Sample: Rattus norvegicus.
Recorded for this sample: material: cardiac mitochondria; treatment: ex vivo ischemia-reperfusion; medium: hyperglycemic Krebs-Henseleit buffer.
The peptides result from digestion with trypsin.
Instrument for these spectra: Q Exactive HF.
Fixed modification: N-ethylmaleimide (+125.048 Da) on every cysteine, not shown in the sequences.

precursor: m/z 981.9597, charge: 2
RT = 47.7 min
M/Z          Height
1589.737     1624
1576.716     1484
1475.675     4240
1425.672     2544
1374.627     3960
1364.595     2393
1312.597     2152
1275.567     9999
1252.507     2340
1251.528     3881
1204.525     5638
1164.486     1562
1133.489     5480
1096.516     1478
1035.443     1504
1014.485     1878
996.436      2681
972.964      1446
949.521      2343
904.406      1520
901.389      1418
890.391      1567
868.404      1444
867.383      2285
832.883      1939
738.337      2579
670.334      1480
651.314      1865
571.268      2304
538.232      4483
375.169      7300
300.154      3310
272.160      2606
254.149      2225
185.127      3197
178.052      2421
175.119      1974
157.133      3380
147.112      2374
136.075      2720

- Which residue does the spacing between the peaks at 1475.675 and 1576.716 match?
  The gap comes to 101.041. The residue that fits is threonine (T), residue mass 101.048.

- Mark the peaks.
  147.112 = y1, 375.169 = y2, 538.232 = y3, 651.314 = y4, 867.383 = y6, 996.436 = y7, 1133.489 = y8, 1204.525 = y9, 1275.567 = y10, 1374.627 = y11, 1475.675 = y12, 738.337 = y12++, 1576.716 = y13, 185.127 = b2, 300.154 = b3, 1096.516 = b11, 1312.597 = b13, 1425.672 = b14, 571.268 = b6-H2O, 670.334 = b7-H2O, 157.133 = a2, 272.160 = a3, 136.075 = immonium Y

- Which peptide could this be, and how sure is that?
  ALDSTTVAAHESEIYCK
Match confidence: 99%

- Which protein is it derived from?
  Cysteine and glycine-rich protein 3 (Csrp3, P50463), residues 43 to 59.